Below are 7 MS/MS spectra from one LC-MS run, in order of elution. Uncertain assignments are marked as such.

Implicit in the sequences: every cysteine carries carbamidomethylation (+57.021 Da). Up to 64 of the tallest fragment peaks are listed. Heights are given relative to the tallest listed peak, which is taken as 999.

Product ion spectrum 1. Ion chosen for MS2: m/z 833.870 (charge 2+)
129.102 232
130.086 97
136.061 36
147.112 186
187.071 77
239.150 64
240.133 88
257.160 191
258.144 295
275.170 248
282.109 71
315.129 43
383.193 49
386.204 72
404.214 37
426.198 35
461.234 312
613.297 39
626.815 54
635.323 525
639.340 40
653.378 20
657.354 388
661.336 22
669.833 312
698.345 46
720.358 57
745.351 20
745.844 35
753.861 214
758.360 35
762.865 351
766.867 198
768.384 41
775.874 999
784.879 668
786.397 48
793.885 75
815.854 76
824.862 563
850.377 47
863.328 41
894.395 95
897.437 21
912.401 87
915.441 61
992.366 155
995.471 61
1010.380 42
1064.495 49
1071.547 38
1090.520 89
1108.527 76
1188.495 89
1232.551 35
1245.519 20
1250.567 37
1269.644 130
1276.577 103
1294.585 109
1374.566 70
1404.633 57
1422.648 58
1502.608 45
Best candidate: ETS[+79.9663]PTREEPVGEQK - confident, 98%
Calculated monoisotopic mass: 1665.7247 Da
Residues the ladder does not order: E1-S3, P4-T5, P9-V10
Identified fragments:
784.879 precursor-98^2
824.862 precursor-18^2
635.323 y11^2
657.354 y6
461.234 y4
669.833 y12-98^2
258.144 y2-17
275.170 y2
129.102 y1-18
257.160 y2-18
147.112 y1
992.366 b8-18
1269.644 y11
1294.585 b12-98
130.086 y1-17
1188.495 b10-18
912.401 b8-98
187.071 GE internal
1108.527 b10-98
386.204 y3-18
915.441 y8
1422.648 b13-98
720.358 y13-98^2
626.815 y11-17^2
383.193 EPVG internal
786.397 y7
1502.608 b13-18
315.129 GEQ internal
1010.380 b8
768.384 y7-18
863.328 b7-18
639.340 y6-18
1071.547 y9
404.214 y3
1245.519 b11-18

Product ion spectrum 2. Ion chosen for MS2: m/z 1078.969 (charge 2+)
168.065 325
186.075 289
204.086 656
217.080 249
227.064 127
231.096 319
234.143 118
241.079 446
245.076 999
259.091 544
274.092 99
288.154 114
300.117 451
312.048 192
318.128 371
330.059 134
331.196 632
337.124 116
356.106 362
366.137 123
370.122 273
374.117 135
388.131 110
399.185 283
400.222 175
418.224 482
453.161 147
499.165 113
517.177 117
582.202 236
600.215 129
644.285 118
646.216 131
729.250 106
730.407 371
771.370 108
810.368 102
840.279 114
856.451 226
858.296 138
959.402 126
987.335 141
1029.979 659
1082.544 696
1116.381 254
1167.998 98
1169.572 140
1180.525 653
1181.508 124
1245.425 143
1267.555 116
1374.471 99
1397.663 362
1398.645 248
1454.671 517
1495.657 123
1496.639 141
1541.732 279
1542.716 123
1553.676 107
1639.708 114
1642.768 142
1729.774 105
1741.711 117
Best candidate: TESVTSGPMSPEGS[+79.9663]PSKSPSK - probable, 85%; alternatively none of these - unlikely, 15%
Calculated monoisotopic mass: 2155.9344 Da
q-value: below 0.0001
Residues the ladder does not order: T1-E2, V4-T5, S6-G7, P8-M9, P11-S14, P15-K17, S20-K21
Identified fragments:
1082.544 y11-98
1029.979 precursor-98^2
1180.525 y11
331.196 y3
1454.671 y15-98
418.224 y4
300.117 b3-18
730.407 y7
318.128 b3
1397.663 y14-98
231.096 b2
399.185 b4-18
1541.732 y16-98
217.080 ES internal
856.451 y9-98
400.222 y4-18
1642.768 y17-98
1169.572 y12-98
959.402 b10-18
1495.657 y14
234.143 y2
644.285 b7-18
1267.555 y12
1639.708 y16
288.154 SVT internal
771.370 y16-98^2

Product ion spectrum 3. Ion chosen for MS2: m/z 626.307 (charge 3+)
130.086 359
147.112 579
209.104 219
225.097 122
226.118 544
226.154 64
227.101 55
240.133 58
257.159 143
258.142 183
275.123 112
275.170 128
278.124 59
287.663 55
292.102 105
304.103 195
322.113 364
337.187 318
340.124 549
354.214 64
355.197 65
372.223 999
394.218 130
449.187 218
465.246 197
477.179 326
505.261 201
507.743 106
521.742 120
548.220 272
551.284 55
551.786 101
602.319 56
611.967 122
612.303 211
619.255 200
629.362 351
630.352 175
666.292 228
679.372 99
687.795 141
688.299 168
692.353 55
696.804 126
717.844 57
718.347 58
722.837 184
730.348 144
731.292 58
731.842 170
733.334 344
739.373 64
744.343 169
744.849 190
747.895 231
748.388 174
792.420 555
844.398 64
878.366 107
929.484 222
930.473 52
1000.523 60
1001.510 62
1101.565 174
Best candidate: DSHHAARTAHYGSLPQK selected as M+1 - probable, 90%
Calculated monoisotopic mass: 1874.9136 Da
Residues the ladder does not order: D1-H3, G12-L14
Identified fragments:
372.223 y3
147.112 y1
792.420 y7
340.124 b3
226.118 PQ internal
322.113 b3-18
130.086 y1-17
629.362 y6
477.179 b4
548.220 b5
929.484 y8
209.104 HA internal
449.187 a4
619.255 b6
465.246 y8^2
744.849 b14-17^2+i
258.142 y2-17
1101.565 y10
744.343 b14-17^2
688.299 b13-17^2+i
257.159 y2-18
687.795 b13-17^2
275.170 y2
225.097 SH internal
275.123 HH internal
551.786 y10^2+i
355.197 y3-17
354.214 y3-18
1000.523 y9
551.284 y10^2

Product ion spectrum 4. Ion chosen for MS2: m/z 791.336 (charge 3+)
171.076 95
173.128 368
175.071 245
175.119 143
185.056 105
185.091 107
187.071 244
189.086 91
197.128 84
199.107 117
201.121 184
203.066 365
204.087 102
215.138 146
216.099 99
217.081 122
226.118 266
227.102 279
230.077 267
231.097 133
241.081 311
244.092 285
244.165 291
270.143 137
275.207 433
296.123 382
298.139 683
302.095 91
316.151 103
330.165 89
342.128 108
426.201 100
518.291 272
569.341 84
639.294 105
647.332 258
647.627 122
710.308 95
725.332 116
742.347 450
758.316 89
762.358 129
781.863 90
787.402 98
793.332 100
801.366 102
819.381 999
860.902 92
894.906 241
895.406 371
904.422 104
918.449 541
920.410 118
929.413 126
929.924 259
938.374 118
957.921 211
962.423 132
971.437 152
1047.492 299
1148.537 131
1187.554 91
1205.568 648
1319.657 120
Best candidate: DSLTS[+79.9663]PEDELGTEVGDEAGDKK - confident, 98%
Calculated monoisotopic mass: 2370.9952 Da
Residues the ladder does not order: D1-S2, T4-S5, P6-E7, D8-L10, A18-D20
Identified fragments:
819.381 y8
298.139 b3-18
1205.568 y12
918.449 y9
275.207 y2
895.406 y17^2+i
173.128 SL-28 internal
203.066 b2
1047.492 y10
244.092 AGD internal
227.102 PE internal
518.291 y5
647.332 y6
175.071 a2
894.906 y17^2
201.121 SL internal
215.138 LT internal
231.097 TE internal
1148.537 y11
762.358 y7
929.413 y18-98^2
199.107 PE-28 internal
342.128 PED internal
185.056 b2-18
316.151 b3
801.366 y8-18
1187.554 y12-18
302.095 GDE internal
781.863 y15^2
330.165 TEV internal
197.128 LT-18 internal

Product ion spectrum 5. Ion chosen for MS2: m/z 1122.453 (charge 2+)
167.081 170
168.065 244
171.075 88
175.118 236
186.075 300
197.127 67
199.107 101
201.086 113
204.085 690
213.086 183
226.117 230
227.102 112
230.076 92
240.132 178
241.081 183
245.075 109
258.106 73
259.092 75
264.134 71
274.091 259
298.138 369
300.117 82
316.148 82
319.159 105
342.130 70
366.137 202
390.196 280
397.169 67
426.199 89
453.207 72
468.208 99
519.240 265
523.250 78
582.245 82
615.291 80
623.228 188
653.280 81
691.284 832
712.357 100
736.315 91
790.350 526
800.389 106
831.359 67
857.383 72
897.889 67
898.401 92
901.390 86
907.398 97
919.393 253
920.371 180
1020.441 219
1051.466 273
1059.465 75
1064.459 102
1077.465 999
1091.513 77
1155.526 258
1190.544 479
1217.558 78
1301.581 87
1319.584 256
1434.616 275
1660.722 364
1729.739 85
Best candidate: DSLTS[+79.9663]PEDELGTEVGDEAGDK - likely, 80%; alternatively DSLT[+79.9663]SPEDELGTEVGDEAGDK - unlikely, 15%
The site of the modification is ambiguous.
Identified fragments (top candidate):
1077.465 y11
691.284 y7
790.350 y8
1190.544 y12
298.138 b3-18
1660.722 y16
390.196 y4
1434.616 y14
519.240 y5
1319.584 y13
919.393 y9
1020.441 y10
201.086 EA internal
227.102 PE internal
245.075 ED internal
319.159 y3
199.107 PE-28 internal
1301.581 y13-18
901.390 y9-18
1729.739 y17-98
316.148 b3
258.106 EAG internal
342.130 PED internal

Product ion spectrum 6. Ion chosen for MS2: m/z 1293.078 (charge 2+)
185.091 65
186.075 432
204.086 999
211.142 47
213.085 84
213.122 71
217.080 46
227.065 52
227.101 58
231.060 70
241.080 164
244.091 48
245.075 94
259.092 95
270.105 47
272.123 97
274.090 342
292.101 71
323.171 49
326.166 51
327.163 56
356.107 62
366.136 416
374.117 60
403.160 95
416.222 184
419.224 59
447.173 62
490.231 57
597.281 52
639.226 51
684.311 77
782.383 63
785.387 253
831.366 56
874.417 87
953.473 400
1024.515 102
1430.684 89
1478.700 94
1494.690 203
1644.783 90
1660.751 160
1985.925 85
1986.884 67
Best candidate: AAEMVPDLPS[+79.9663]PPM[+15.9949]EAPAPASNPSGR - probable, 90%
Calculated monoisotopic mass: 2584.1339 Da
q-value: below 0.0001
Residues the ladder does not order: A1-E3, V5-S10, P11-E14, P16-A17, P18-N21, P22-R25
Identified fragments:
953.473 y10
785.387 y8
1494.690 y15
416.222 y4
1660.751 y17-98
1024.515 y11
272.123 b3
403.160 b4
1985.925 y20-98
327.163 APAS internal

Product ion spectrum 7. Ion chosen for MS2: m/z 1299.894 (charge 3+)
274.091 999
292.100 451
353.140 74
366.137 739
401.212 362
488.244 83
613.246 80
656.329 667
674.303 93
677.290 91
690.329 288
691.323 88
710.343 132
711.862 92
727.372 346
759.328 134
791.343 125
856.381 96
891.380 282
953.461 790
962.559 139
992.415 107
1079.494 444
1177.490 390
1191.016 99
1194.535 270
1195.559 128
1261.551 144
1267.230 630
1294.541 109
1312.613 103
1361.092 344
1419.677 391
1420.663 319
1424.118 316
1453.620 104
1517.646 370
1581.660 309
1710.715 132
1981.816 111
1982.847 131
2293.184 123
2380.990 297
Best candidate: RPSPHDEEEFEVEEAAEAQAEPKDGS[+79.9663]PEAPASPER - probable, 90%
Calculated monoisotopic mass: 3896.6650 Da
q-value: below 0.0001
Residues the ladder does not order: R1-D6, E7-E11, V12-E13, A16-E17, A18-E21, P22-D24, G25-S26, P27-E28, P30-A31, P33-R35
Identified fragments:
953.461 y9
656.329 y6
1267.230 precursor-98^3
1079.494 y11-98
1419.677 y14-98
1177.490 y11
1517.646 y14
401.212 y3
727.372 y7
1361.092 b24^2
1424.118 b26-98^2
1581.660 b13
2380.990 b21
690.329 b6
891.380 b15^2
1194.535 y12-98
759.328 y14^2
710.343 y7-17
1710.715 b14
791.343 b13^2
1981.816 b17
1191.016 b21^2
677.290 b11^2
488.244 y4

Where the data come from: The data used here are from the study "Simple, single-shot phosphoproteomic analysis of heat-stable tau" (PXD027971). Species in the dataset: Macaca mulatta and Rattus norvegicus. Recorded for this sample: material: dorsolateral prefrontal cortex; time: 19.5 years of age; age group: aged, low tau phosphorylation; extract: heat-stable fraction, TiO2 phosphopeptide enrichment. Digestion protease: trypsin. The data come from Q Exactive.